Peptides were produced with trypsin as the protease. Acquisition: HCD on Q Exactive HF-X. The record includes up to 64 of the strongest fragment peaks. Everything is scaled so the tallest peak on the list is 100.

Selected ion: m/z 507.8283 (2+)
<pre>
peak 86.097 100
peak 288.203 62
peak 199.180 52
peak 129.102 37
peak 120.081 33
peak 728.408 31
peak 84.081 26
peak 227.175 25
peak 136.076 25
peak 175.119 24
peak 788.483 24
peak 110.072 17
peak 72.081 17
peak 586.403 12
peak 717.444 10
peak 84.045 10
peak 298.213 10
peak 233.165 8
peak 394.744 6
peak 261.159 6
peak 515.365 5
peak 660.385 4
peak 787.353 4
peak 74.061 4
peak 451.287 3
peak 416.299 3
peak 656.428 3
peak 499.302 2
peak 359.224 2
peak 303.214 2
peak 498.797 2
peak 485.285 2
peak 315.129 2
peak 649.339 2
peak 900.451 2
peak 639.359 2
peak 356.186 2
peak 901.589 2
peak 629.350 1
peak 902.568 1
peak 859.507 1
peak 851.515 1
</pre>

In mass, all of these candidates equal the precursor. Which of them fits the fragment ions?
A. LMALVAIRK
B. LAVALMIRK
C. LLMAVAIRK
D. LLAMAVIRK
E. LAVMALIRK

D, peptide LLAMAVIRK.

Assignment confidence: 0.99
Assignments: 303.214: y2; 416.299: y3; 515.365: y4; 586.403: y5; 717.444: y6; 359.224: y6++; 788.483: y7; 394.744: y7++; 451.287: y8++; 227.175: b2; 298.213: b3; 129.102: y1-H2O; 851.515: b8-NH3; 199.180: a2; 72.081: immonium V; 84.081: immonium K-NH3; 86.097: immonium L/I